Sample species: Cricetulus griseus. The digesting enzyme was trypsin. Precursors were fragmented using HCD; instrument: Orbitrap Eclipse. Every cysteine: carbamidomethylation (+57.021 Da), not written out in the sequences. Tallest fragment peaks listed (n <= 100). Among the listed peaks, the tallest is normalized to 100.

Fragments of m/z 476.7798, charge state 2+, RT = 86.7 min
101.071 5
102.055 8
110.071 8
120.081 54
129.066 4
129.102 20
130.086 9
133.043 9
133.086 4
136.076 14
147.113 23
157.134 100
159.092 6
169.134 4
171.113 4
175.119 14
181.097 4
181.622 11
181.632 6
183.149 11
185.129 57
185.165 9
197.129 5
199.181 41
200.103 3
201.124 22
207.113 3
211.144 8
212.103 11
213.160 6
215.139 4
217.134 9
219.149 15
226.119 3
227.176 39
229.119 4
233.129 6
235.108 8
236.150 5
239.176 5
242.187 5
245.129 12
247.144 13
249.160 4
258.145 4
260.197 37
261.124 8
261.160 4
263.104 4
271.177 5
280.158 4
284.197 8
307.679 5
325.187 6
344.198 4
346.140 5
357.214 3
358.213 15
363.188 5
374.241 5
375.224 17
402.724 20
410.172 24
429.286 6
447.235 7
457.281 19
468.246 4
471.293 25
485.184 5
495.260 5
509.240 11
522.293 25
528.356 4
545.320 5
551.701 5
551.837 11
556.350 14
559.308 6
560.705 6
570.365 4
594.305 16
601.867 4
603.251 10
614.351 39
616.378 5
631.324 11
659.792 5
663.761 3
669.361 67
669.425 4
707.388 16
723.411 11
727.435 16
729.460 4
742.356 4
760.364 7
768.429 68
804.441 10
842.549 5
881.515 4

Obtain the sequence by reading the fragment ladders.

Given a precursor m/z of 476.7798 and a charge of 2+, the neutral mass equals 951.545 Da.

y series, read from the C-terminus, starting from water plus a proton (19.018):
y1 147.113: +128.095 = K
y2 260.197: +113.084 = L/I
y3 375.224: +115.027 = D
y4 522.293: +147.069 = F
y5 669.361: +147.068 = F
y6 768.429: +99.068 = V
y7 881.515: +113.086 = L/I
Gap from the last y ion to MH+: 71.04 = A

b-ion series, N-terminus onward, starting at 1.007 (a proton):
b2 185.129: +184.122 = a gap, perhaps A + L/I
b3 284.197: +99.068 = V

Result: ALVFFDLK, 951.543 Da (calculated). The steps do not tell L from I, so the letters chosen there are not shown by the ladders.

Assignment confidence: 99%
Fragment annotation: 157.134 a2 | 768.429 y6 | 669.361 y5 | 185.129 b2 | 120.081 imm(F) | 260.197 y2 | 522.293 y4 | 410.172 FFD internal | 147.113 y1 | 129.102 y1-H2O | 375.224 y3 | 509.240 VFFD internal | 130.086 y1-NH3 | 284.197 b3 | 242.187 y2-H2O | 881.515 y7 | 357.214 y3-H2O